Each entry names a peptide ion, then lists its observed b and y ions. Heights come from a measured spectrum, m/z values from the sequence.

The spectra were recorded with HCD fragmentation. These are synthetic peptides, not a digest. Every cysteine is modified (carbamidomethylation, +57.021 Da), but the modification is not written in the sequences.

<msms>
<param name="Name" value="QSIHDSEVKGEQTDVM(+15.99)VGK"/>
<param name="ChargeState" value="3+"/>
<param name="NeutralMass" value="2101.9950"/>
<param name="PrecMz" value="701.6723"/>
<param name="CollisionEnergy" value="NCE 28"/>
<peak_mz>204.13 216.10 303.20 329.18 549.31 604.30 605.79 653.84 761.87 765.38 777.86 797.34 819.39 887.92 893.44 896.41 944.46 1079.50</peak_mz>
<relInt>42.8 14.3 28.6 14.3 28.6 28.6 14.3 57.1 42.8 42.8 14.3 14.3 71.4 100.0 28.6 42.8 28.6 57.1</relInt>
<label>"y2" "b2" "y3" "b3" "y5" "y11(2+)" "b11(2+)" "y12(2+)" "y14(2+)" "y7" "b14(2+)" "b7" "y15(2+)" "y16(2+)" "y8" "b8" "y17(2+)" "y10"</label>
</msms>

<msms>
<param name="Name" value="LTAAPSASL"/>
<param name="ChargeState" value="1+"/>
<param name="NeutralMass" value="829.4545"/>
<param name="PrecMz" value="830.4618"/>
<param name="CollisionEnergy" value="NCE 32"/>
<peak_mz>215.14 219.13 286.18 290.17 357.21 377.20 454.27 474.26 541.30 545.29 612.34 616.33 699.37</peak_mz>
<relInt>4.0 7.0 8.0 4.0 10.0 6.0 2.0 100.0 4.0 14.0 5.0 1.0 2.0</relInt>
<label>"b2" "y2" "b3" "y3" "b4" "y4" "b5" "y5" "b6" "y6" "b7" "y7" "b8"</label>
</msms>

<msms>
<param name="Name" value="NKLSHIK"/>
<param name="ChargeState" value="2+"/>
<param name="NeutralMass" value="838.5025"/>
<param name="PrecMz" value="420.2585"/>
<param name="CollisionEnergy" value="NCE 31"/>
<peak_mz>147.11 243.15 260.20 290.66 356.23 363.24 397.26 484.29 580.32 597.37 693.40 725.47</peak_mz>
<relInt>61.0 14.0 23.0 10.0 11.0 22.0 16.0 51.0 25.0 100.0 11.0 8.0</relInt>
<label>"y1" "b2" "y2" "b5(2+)" "b3" "y6(2+)" "y3" "y4" "b5" "y5" "b6" "y6"</label>
</msms>

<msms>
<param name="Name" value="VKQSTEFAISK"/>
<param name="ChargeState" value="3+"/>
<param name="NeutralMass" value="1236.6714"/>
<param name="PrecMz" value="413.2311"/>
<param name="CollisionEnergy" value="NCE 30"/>
<peak_mz>147.11 228.17 234.14 283.17 347.23 356.23 418.27 443.26 544.31 546.29 565.33 569.81 673.35 694.38 820.42 882.46 891.46 1010.52</peak_mz>
<relInt>21.0 9.0 100.0 9.0 39.0 10.0 56.0 2.0 5.0 2.0 48.0 8.0 12.0 14.0 3.0 6.0 2.0 3.0</relInt>
<label>"y1" "b2" "y2" "y5(2+)" "y3" "b3" "y4" "b4" "b5" "b10(2+)" "y5" "y10(2+)" "b6" "y6" "b7" "y8" "b8" "y9"</label>
</msms>

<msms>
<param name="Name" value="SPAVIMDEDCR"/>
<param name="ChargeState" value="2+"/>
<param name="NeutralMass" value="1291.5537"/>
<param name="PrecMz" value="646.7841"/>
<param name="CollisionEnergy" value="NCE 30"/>
<peak_mz>175.12 185.09 256.13 335.15 355.20 450.18 468.28 579.22 599.32 603.27 694.25 825.29 938.37 1037.44 1108.48</peak_mz>
<relInt>4.0 24.0 75.0 37.0 38.0 4.0 10.0 16.0 2.0 6.0 22.0 65.0 100.0 30.0 22.0</relInt>
<label>"y1" "b2" "b3" "y2" "b4" "y3" "b5" "y4" "b6" "y10(2+)" "y5" "y6" "y7" "y8" "y9"</label>
</msms>

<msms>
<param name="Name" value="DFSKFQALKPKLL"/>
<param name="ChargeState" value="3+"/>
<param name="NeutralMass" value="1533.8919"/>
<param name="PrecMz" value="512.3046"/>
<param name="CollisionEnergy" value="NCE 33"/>
<peak_mz>132.10 245.19 263.10 350.13 373.28 470.33 529.34 593.39 598.43 625.30 636.91 645.86 702.41 710.44 782.55 824.39 1057.68</peak_mz>
<relInt>50.0 31.2 37.5 6.2 18.8 75.0 25.0 25.0 25.0 6.2 100.0 12.5 12.5 12.5 12.5 12.5 6.2</relInt>
<label>"y1" "y2" "b2" "b3" "y3" "y4" "y9(2+)" "y10(2+)" "y5" "b5" "y11(2+)" "b11(2+)" "b12(2+)" "y12(2+)" "y7" "b7" "y9"</label>
</msms>

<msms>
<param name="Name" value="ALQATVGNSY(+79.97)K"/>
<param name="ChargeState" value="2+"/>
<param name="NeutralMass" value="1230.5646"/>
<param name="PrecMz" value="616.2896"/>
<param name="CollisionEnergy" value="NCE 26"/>
<peak_mz>147.11 185.13 313.19 374.16 384.22 390.14 424.68 477.17 485.27 524.23 580.77 584.34 591.22 641.36 648.24 747.31 848.35 919.39 1047.45</peak_mz>
<relInt>2.0 32.0 48.0 1.0 20.0 6.0 3.0 10.0 10.0 38.0 8.0 4.0 12.0 1.0 100.0 48.0 72.0 89.0 12.0</relInt>
<label>"y1" "b2" "b3" "y6(2+)" "b4" "y2" "y7(2+)" "y3" "b5" "y9(2+)" "y10(2+)" "b6" "y4" "b7" "y5" "y6" "y7" "y8" "y9"</label>
</msms>

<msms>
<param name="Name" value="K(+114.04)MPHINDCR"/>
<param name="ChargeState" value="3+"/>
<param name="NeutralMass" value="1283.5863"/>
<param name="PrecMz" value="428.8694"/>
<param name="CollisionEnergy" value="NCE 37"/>
<peak_mz>175.12 236.12 335.15 407.68 450.18 456.21 521.73 564.22 677.30 814.36 911.42</peak_mz>
<relInt>16.0 3.0 100.0 69.0 9.0 44.0 3.0 66.0 76.0 24.0 29.0</relInt>
<label>"y1" "b3(2+)" "y2" "y6(2+)" "y3" "y7(2+)" "y8(2+)" "y4" "y5" "y6" "y7"</label>
</msms>

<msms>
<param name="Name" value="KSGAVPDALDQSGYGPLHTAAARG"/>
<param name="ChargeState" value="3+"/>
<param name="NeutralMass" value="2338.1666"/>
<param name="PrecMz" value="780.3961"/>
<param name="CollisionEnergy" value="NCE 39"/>
<peak_mz>216.13 232.14 273.16 303.18 342.18 344.19 374.21 443.26 445.25 447.25 475.76 546.30 557.29 655.34 683.36 693.35 726.38 796.44 839.46 893.50 950.52 954.49 1113.58 1170.60 1257.63 1385.69</peak_mz>
<relInt>11.1 11.1 5.6 15.3 19.4 23.6 27.8 50.0 52.7 11.1 13.9 100.0 5.6 13.9 80.5 4.2 23.6 19.4 8.3 56.9 79.1 6.9 15.3 31.9 30.5 8.3</relInt>
<label>"b2" "y2" "b3" "y3" "y7(2+)" "b4" "y4" "b5" "y5" "y9(2+)" "y10(2+)" "y6" "y11(2+)" "b7" "y7" "y14(2+)" "b8" "y8" "b9" "y9" "y10" "b10" "y11" "y12" "y13" "y14"</label>
</msms>